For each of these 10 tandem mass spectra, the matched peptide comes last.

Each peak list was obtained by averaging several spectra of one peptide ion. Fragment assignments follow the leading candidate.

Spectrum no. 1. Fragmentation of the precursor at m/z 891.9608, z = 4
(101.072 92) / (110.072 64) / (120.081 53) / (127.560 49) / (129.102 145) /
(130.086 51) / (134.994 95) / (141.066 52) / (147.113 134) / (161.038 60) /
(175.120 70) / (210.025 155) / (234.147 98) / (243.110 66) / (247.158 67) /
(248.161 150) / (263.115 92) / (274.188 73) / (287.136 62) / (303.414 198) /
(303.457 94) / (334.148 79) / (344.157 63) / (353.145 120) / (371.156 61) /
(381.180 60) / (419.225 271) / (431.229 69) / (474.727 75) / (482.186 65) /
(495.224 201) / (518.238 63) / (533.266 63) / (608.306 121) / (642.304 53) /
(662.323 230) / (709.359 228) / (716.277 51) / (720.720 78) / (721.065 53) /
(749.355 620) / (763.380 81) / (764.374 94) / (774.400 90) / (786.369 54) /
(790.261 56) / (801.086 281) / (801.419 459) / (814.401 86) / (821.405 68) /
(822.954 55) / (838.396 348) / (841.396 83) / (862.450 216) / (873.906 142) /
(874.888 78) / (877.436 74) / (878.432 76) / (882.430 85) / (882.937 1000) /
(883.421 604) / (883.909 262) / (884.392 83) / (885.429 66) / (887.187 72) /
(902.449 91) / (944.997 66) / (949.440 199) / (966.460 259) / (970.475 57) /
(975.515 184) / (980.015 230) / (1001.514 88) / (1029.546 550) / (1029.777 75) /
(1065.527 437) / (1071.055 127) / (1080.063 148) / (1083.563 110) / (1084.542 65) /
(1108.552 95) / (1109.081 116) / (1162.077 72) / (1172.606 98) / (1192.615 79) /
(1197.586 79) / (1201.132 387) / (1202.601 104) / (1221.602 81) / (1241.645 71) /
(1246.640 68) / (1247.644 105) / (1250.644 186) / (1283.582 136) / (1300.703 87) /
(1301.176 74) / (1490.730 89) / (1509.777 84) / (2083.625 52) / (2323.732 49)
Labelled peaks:
m/z 1029.546: b20^2
m/z 801.419: b24^3 isotope
m/z 1065.527: y9
m/z 1201.132: b24^2
m/z 838.396: y7
m/z 801.086: b24^3
m/z 966.460: y8
m/z 980.015: b19^2
m/z 709.359: y6
m/z 495.224: y4
m/z 949.440: y8-17
m/z 1250.644: b25^2
m/z 1080.063: b21^2
m/z 129.102: y1-18
m/z 147.113: y1
m/z 1071.055: b21-18^2
m/z 608.306: y5
m/z 1083.563: b10
m/z 234.147: y2
m/z 1172.606: b23^2
m/z 101.072: imm. Q
m/z 902.449: y8-64
m/z 774.400: y7-64
m/z 1490.730: y14-17
m/z 1001.514: y9-64
m/z 1221.602: y11
m/z 1192.615: b24-17^2
m/z 474.727: y8-18^2
m/z 1241.645: y24^2
m/z 431.229: y4-64
m/z 243.110: int(GQG)
m/z 110.072: imm. H
m/z 344.157: int(TGQG)
m/z 533.266: y9^2
m/z 287.136: int(TGQ)
m/z 381.180: y3
m/z 970.475: b9
m/z 822.954: b15^2
m/z 130.086: y1-17
ID: LDEPSSNKVLPITIHGDAAVTGQGVVQETLNM(+15.99)SK
Match probability: 0.99

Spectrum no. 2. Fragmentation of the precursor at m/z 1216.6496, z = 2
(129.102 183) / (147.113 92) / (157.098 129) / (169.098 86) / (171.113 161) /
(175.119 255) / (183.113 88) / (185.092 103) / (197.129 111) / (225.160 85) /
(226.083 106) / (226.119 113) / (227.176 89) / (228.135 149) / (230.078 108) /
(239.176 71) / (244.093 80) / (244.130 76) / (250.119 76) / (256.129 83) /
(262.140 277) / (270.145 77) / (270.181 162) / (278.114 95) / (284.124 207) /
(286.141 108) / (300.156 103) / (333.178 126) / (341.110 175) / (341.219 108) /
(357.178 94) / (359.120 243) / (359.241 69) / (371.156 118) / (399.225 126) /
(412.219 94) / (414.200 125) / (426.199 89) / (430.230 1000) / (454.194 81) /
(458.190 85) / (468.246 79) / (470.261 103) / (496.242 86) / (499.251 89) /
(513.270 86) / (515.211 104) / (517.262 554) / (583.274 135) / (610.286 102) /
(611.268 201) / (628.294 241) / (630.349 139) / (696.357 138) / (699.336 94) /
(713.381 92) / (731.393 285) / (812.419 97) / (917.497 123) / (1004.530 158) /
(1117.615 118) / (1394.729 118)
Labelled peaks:
m/z 430.230: y4
m/z 517.262: y5
m/z 731.393: y7
m/z 262.140: y2
m/z 359.120: int(END)
m/z 628.294: b6
m/z 284.124: int(PAD)
m/z 611.268: b6-17
m/z 129.102: y1-18
m/z 341.110: int(END-18)
m/z 270.181: b3
m/z 171.113: b2
m/z 1004.530: y10
m/z 228.135: int(LN)
m/z 630.349: y6
m/z 157.098: int(GV)
m/z 399.225: b4
m/z 333.178: y3
m/z 414.200: int(NDIA)
m/z 917.497: y9
m/z 1117.615: y11
m/z 371.156: int(SPAD)
m/z 1394.729: y13
m/z 286.141: int(GVE)
m/z 230.078: int(ND)
m/z 341.219: int(LLN)
m/z 226.083: int(EN-18)
m/z 185.092: int(SP)
m/z 300.156: int(DIA)
m/z 610.286: b6-18
m/z 812.419: b8
m/z 278.114: int(NY)
m/z 412.219: y4-18
m/z 147.113: y1
m/z 713.381: y7-18
m/z 227.176: int(LL)
m/z 499.251: y5-18
m/z 169.098: int(PA)
m/z 496.242: b5-17
m/z 513.270: b5
m/z 458.190: int(VEND)
m/z 256.129: int(SPA)
m/z 244.093: int(EN)
m/z 250.119: int(NY-28)
m/z 244.130: y2-18
ID: LGVENDIALLNYLSSVTLSPADK
Match probability: 0.99

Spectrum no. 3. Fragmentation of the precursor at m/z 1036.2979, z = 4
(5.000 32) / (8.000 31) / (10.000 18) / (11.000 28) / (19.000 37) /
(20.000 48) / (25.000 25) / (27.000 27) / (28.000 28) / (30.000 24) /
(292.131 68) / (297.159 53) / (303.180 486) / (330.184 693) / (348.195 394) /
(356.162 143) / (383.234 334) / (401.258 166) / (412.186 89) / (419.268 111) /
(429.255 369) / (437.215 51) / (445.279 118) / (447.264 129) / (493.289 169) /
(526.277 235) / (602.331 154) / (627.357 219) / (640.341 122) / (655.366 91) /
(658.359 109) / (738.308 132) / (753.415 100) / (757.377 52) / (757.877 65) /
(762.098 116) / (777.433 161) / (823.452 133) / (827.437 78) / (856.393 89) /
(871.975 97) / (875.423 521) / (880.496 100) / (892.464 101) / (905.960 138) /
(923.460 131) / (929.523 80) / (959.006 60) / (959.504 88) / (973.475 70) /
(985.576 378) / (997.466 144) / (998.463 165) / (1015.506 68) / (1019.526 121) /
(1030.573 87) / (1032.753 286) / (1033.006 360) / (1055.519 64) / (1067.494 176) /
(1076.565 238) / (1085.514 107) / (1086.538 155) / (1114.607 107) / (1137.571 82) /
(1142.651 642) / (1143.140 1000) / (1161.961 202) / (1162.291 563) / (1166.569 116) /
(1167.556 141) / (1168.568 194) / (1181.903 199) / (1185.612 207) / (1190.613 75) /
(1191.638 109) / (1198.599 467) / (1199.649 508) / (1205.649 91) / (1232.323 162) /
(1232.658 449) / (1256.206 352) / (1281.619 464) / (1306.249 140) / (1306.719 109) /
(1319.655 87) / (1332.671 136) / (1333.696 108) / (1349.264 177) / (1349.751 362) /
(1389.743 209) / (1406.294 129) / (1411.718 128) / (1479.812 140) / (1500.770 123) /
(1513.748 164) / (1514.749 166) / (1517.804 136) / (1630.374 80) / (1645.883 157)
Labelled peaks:
m/z 1143.140: y22^2 isotope
m/z 330.184: b3-18
m/z 1142.651: y22^2
m/z 1162.291: y34^3
m/z 1232.658: y36^3
m/z 348.195: b3
m/z 985.576: y10
m/z 429.255: b4-18
m/z 1349.751: y26^2
m/z 1389.743: y14
m/z 1185.612: y12
m/z 1168.568: b12-17 isotope
m/z 493.289: y10^2
m/z 401.258: y8^2
m/z 1514.749: b29^2
m/z 1513.748: b15-18
m/z 1645.883: y16
m/z 1167.556: b12-17
m/z 1479.812: y28^2
m/z 1306.249: y25^2
m/z 1517.804: y15
m/z 823.452: y16^2
m/z 447.264: b4
m/z 1406.294: y27^2
m/z 1500.770: y15-17
m/z 640.341: b6-18
m/z 445.279: y5
m/z 1166.569: b12-18
m/z 762.098: y22^3
m/z 419.268: a4
m/z 1191.638: y23-17^2
m/z 658.359: b6
m/z 1114.607: y11
m/z 412.186: int(PGAAD)
m/z 1630.374: y31^2
m/z 929.523: y18^2
m/z 297.159: int(PGAA)
m/z 437.215: int(PNPGA)
ID: LFSVPNPGAADDFLSVIN(+0.98)PESLVIKQGFAEPSLKDAVAGK
Match probability: 0.90

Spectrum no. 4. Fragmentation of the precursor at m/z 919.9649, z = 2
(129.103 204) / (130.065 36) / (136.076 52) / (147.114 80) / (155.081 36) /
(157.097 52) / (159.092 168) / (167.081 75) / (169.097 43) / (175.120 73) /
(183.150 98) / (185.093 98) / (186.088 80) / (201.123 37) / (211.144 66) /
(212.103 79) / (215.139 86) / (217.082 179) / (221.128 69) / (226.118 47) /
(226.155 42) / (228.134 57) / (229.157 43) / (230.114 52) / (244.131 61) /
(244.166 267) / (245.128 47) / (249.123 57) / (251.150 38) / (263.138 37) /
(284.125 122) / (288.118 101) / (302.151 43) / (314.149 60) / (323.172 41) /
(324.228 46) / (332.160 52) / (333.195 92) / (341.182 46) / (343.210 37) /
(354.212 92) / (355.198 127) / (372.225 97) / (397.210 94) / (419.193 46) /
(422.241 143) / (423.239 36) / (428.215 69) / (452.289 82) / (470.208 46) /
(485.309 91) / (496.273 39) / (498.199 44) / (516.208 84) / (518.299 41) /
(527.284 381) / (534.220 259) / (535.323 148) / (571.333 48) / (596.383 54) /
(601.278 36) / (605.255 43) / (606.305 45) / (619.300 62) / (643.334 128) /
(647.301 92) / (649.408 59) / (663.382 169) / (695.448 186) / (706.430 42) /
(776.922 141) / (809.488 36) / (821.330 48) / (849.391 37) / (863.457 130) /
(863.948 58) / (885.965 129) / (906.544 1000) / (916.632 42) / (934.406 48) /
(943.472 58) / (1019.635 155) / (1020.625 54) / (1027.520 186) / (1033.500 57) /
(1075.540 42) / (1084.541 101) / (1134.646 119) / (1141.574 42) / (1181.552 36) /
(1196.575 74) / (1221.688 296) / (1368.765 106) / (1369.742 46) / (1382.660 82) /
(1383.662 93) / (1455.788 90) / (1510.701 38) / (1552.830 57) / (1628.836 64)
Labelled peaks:
m/z 129.103: y1-18
m/z 159.092: imm. W
m/z 1383.662: y10 isotope
m/z 333.195: y2
m/z 1382.660: y10
m/z 147.114: y1
m/z 1196.575: y9
m/z 1033.500: y8
m/z 136.076: imm. Y
m/z 606.305: y4
m/z 1510.701: y11
m/z 849.391: y6
ID: KTVQWYLANESWWK
Match probability: 0.90

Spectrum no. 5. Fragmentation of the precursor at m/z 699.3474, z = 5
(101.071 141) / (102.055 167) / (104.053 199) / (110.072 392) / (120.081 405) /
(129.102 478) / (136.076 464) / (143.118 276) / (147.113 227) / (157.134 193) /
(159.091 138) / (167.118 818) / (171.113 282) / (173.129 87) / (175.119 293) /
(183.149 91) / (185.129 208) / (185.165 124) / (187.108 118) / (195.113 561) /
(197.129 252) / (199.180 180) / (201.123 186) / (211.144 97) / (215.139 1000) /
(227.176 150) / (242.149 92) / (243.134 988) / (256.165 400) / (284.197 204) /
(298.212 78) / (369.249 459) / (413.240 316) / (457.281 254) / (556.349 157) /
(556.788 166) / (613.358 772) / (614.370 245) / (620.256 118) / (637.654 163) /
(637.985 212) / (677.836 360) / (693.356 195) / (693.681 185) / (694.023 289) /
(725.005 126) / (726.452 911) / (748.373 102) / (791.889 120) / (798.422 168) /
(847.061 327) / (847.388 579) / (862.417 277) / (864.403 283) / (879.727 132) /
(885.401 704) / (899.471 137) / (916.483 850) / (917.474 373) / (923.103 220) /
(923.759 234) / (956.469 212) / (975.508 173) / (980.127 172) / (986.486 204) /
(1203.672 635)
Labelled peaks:
m/z 726.452: b7
m/z 613.358: b6
m/z 885.401: y23^3
m/z 847.388: y22^3 isotope
m/z 136.076: imm. Y
m/z 120.081: imm. F
m/z 110.072: imm. H
m/z 677.836: y12^2
m/z 847.061: y22^3
m/z 175.119: y1
m/z 862.417: y7
m/z 457.281: b4
m/z 614.370: b6 isotope
m/z 923.103: y24^3
m/z 637.985: b17^3 isotope
m/z 284.197: int(GLL)
m/z 104.053: imm. M
m/z 975.508: y8
m/z 798.422: b14^2
m/z 102.055: imm. E
m/z 556.788: y9^2
m/z 637.654: b17^3
m/z 556.349: b5
m/z 101.071: imm. Q
m/z 791.889: y14^2
m/z 748.373: y6
ID: KTNLVGLLDGYFHHEADVEGGQHLNVNVM(+15.99)NR
Match probability: 0.90

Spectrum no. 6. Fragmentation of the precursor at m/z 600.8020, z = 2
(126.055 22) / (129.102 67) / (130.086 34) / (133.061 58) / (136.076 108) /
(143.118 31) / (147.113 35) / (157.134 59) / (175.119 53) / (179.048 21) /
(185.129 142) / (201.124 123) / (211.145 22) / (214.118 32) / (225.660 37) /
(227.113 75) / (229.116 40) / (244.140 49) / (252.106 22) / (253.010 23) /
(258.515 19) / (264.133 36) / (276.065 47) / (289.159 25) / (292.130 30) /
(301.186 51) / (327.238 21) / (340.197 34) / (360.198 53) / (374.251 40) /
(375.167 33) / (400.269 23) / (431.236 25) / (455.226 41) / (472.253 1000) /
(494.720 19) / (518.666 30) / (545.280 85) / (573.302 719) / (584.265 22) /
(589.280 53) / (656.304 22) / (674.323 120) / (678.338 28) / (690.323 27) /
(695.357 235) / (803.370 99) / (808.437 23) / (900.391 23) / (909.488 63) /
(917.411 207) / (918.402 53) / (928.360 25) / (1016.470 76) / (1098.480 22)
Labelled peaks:
m/z 917.411: y9
m/z 185.129: b2
m/z 674.323: y7
m/z 803.370: y8
m/z 545.280: y6
m/z 1016.470: y10
m/z 157.134: a2
m/z 918.402: y9 isotope
m/z 360.198: y4
m/z 175.119: y1
m/z 431.236: y5
m/z 289.159: y3
m/z 900.391: y9-17
ID: LAVNEENAAGGR
Match probability: 0.99

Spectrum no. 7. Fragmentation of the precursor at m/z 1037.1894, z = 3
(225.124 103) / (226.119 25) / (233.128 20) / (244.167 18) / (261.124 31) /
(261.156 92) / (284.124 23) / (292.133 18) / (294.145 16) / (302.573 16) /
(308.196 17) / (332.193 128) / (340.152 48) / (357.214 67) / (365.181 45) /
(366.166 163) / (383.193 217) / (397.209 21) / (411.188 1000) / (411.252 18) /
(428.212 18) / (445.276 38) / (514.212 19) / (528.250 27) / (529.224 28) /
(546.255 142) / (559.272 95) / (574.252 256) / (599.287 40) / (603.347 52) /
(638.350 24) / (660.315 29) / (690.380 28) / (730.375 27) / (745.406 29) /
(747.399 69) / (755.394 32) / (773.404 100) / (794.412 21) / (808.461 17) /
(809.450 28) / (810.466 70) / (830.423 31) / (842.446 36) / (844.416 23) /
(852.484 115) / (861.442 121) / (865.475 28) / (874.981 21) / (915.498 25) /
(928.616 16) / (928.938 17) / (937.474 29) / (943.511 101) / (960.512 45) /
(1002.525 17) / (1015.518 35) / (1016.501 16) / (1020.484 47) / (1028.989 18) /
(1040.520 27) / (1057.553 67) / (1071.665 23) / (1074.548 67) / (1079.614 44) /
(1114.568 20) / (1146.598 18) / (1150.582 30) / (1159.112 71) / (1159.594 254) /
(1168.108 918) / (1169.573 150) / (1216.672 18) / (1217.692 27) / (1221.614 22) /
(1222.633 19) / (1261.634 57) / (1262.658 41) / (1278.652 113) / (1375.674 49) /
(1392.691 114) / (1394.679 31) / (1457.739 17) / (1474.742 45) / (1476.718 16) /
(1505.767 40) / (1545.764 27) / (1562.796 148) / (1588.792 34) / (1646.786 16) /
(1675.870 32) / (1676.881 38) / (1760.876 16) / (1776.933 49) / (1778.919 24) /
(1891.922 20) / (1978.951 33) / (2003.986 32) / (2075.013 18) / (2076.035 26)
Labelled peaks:
m/z 943.511: b9
m/z 773.404: b7
m/z 559.272: b5
m/z 1057.553: b10
m/z 357.214: b3
m/z 1261.634: b12
m/z 1375.674: b13
m/z 1474.742: b14
m/z 1262.658: b12 isotope
m/z 1978.951: y20-17
m/z 755.394: b7-18
m/z 830.423: b8
m/z 660.315: b6
m/z 745.406: a7
m/z 1040.520: b10-17
m/z 2076.035: b21
m/z 1891.922: b19
m/z 1114.568: b11
m/z 1457.739: b14-17
m/z 1016.501: y10-18
m/z 1646.786: b16
ID: KIDSDTLGLNGFNVN(+0.98)GSGTIAN(+0.98)KAATISDLT
Match probability: 0.90

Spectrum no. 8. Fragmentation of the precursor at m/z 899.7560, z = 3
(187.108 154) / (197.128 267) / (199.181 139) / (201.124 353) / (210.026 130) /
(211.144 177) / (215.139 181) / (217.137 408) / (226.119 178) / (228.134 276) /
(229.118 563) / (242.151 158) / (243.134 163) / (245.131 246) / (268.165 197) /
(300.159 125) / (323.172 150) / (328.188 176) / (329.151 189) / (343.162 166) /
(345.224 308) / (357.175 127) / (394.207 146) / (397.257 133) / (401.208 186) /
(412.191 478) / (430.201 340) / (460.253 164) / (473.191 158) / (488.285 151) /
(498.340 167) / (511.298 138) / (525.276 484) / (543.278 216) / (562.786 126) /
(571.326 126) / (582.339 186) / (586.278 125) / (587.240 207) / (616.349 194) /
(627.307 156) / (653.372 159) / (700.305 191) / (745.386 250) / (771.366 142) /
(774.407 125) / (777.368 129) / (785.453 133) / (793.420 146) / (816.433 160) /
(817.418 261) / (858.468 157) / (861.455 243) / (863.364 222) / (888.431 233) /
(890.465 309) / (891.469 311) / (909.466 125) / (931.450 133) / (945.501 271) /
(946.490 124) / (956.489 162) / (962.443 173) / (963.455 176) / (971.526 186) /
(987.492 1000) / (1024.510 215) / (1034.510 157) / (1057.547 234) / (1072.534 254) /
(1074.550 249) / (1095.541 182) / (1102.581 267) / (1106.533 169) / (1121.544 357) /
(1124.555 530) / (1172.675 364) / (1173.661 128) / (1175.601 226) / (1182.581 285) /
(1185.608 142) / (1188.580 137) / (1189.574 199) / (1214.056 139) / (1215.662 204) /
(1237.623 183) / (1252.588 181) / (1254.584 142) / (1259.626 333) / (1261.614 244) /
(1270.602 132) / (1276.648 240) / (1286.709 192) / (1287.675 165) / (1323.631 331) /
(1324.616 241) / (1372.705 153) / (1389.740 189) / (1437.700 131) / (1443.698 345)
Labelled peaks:
m/z 229.118: b2
m/z 1121.544: y10
m/z 201.124: a2
m/z 1259.626: y12-64
m/z 1323.631: y12
m/z 745.386: y14-18^2
m/z 1324.616: y12 isotope
m/z 1057.547: y10-64
m/z 1189.574: y11-64 isotope
m/z 582.339: y5
m/z 1252.588: y11
m/z 328.188: b3
m/z 963.455: y8
m/z 816.433: y7
m/z 653.372: y6
m/z 1034.510: y9
m/z 1372.705: y13-64
m/z 511.298: y4
m/z 1188.580: y11-64
m/z 397.257: y3
m/z 586.278: b5-17
ID: LDVQFDN(+0.98)VEEAIAMSAM(+15.99)YAANHLK
Match probability: 0.99

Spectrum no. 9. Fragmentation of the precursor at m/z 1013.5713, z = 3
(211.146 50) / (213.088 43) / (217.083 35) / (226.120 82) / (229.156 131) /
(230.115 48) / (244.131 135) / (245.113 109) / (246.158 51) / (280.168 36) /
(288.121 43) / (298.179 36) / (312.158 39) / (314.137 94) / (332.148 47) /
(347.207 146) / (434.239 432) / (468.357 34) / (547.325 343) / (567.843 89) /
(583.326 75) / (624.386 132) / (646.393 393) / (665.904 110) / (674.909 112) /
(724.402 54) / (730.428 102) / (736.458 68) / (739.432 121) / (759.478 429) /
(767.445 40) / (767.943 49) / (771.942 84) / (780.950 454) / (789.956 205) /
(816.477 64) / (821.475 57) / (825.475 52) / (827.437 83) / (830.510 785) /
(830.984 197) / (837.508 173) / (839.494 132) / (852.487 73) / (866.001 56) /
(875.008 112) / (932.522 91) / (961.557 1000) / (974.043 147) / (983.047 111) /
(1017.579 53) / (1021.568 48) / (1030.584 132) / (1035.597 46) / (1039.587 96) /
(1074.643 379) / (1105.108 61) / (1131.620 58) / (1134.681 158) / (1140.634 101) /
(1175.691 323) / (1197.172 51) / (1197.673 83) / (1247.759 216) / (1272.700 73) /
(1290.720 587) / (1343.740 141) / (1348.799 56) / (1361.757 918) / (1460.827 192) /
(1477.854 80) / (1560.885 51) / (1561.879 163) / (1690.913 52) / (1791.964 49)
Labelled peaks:
m/z 961.557: y9
m/z 1361.757: y13
m/z 830.510: y8
m/z 1290.720: y12
m/z 780.950: b14-18^2
m/z 434.239: y4
m/z 759.478: y7
m/z 646.393: y6
m/z 1074.643: y10
m/z 547.325: y5
m/z 1175.691: y11
m/z 1247.759: b11
m/z 789.956: b14^2
m/z 830.984: b15-17^2
m/z 1460.827: y14
m/z 837.508: b7
m/z 1561.879: y15
m/z 1134.681: b10
m/z 974.043: b18-18^2
m/z 347.207: y3
m/z 1343.740: y13-18
m/z 839.494: b15^2
m/z 624.386: b11^2
m/z 1030.584: b19-18^2
m/z 739.432: b13^2
m/z 674.909: b12^2
m/z 875.008: b16^2
m/z 983.047: b18^2
m/z 665.904: b12-18^2
m/z 730.428: b13-18^2
m/z 1140.634: b21^2
m/z 1039.587: b19^2
m/z 314.137: int(TET-18)
m/z 932.522: b17^2
m/z 567.843: b10^2
m/z 1197.673: b22^2 isotope
m/z 1477.854: b13
m/z 1272.700: y12-18
m/z 736.458: b6
m/z 1105.108: b20^2
m/z 1131.620: b21-18^2
m/z 866.001: b16-18^2
m/z 1690.913: y16
m/z 1560.885: b14-18
m/z 1197.172: b22^2
m/z 246.158: y2
m/z 1791.964: y17
m/z 332.148: int(TET)
m/z 288.121: int(ADT)
m/z 298.179: int(PTV)
m/z 280.168: int(PTV-18)
m/z 217.083: int(DT)
m/z 468.357: b4
ID: KILLMHTPTVLTETVADTLMALVLSTAR
Match probability: 0.99

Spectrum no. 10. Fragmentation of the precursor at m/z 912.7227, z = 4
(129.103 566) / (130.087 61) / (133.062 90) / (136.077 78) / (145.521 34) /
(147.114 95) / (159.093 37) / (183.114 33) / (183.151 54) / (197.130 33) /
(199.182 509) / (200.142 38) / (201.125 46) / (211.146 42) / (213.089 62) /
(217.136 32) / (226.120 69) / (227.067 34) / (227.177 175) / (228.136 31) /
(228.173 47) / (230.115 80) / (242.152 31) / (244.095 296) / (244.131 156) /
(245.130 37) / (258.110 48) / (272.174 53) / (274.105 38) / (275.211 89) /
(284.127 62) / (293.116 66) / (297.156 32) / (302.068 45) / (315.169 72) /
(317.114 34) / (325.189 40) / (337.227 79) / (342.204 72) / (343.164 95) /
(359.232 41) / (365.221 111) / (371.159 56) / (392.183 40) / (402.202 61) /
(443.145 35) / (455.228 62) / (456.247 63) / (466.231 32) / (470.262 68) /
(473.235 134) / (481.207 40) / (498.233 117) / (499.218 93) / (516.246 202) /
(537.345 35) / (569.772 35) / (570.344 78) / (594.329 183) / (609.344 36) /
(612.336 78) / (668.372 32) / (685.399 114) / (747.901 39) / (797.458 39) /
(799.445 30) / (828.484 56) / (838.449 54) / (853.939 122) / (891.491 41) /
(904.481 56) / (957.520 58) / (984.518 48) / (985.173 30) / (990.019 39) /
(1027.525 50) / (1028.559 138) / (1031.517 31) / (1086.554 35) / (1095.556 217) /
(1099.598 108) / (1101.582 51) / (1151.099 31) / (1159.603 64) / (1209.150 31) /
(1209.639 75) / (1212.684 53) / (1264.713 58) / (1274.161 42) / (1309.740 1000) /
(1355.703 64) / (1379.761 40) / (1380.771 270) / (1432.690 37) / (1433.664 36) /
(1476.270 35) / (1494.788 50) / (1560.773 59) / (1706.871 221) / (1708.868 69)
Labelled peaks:
m/z 129.103: y1-18
m/z 199.182: a2
m/z 1706.871: y14
m/z 1095.556: y19^2
m/z 227.177: b2
m/z 853.939: y14^2
m/z 147.114: y1
m/z 343.164: int(DQV)
m/z 275.211: y2
m/z 136.077: imm. Y
m/z 1209.639: y21^2 isotope
m/z 342.204: b3
m/z 470.262: b4
m/z 1159.603: y20^2
m/z 456.247: int(IDQV)
m/z 284.127: int(PDA)
m/z 130.087: y1-17
m/z 371.159: int(PDAS)
m/z 1494.788: y12
m/z 258.110: int(EGA)
m/z 1379.761: y11
m/z 392.183: int(YEV)
m/z 747.901: y12^2
m/z 274.105: int(DAS)
m/z 1086.554: y19-18^2
m/z 537.345: y4
m/z 443.145: int(PDDD)
m/z 1209.150: y21^2
m/z 1151.099: y20-17^2
m/z 242.152: int(GAL)
ID: LIDQVEGALYEVKPDASIPDDDTELLRDYVKK
Match probability: 0.90

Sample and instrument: The specimen is from Escherichia coli. MS2 fragmentation method: HCD.